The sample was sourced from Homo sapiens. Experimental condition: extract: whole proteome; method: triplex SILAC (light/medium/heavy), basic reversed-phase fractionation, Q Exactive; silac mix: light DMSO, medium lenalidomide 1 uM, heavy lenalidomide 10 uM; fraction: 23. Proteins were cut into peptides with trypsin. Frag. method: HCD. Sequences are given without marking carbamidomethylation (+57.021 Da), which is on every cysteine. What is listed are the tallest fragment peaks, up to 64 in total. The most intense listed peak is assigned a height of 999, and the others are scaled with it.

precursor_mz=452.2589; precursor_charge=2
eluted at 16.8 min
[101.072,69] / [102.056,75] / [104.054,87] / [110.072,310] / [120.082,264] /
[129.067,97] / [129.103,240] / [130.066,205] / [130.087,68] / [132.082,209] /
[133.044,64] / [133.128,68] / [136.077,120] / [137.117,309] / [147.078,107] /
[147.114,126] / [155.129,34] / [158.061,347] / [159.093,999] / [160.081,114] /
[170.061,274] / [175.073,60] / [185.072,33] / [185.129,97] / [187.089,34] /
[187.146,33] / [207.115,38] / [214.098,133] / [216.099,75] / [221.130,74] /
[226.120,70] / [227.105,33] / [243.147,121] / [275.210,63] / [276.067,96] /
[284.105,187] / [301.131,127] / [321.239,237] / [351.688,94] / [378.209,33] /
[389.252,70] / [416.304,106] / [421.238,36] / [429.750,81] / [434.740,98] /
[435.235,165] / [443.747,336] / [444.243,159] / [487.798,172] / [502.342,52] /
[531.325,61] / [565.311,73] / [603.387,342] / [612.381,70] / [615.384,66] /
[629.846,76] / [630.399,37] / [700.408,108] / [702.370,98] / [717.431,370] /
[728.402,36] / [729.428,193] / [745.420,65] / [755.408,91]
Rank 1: WNTLNKK, confident
PTMs: none
Elemental formula: C41H66N12O11
Theoretical neutral mass: 902.4974 Da
Matched intensity: 35%
Source protein: Microtubule-actin cross-linking factor 1, isoforms 6/7 (MACF1, O94854)
Residues the ladder does not order: none
Labelled peaks: 129.103 (y1-18), 130.087 (y1-17), 147.114 (y1), 159.093 (Imm-W), 275.210 (y2), 284.105 (b2-17), 301.131 (b2), 389.252 (y3), 443.747 (prec-17^2), 502.342 (y4), 603.387 (y5), 700.408 (y6-17), 717.431 (y6)